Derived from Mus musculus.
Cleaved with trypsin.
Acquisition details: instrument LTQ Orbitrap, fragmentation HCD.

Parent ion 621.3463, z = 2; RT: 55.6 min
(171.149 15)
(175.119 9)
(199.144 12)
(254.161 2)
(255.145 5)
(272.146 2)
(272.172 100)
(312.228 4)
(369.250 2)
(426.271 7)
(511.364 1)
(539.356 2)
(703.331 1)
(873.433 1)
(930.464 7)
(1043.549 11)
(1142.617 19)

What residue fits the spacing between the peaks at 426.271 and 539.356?
The step is 113.085; leucine or isoleucine (L/I) has residue mass 113.084 and matches it.

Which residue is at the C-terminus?
Arginine (R)

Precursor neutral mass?
1240.678 Da, from (m/z − 1.00728) × 2.

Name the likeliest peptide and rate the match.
{"[+28.0313]-AVLGGLSQTDPR": "probable, 90%"}

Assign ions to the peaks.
{"y2": 272.172, "y11": 1142.617, "a2": 171.149, "b2": 199.144, "y10": 1043.549, "y1": 175.119, "y9": 930.464, "b5": 426.271, "y2-NH3": 255.145, "b3": 312.228, "y2-H2O": 254.161, "b4": 369.250, "b6": 539.356, "y6": 703.331, "a6": 511.364}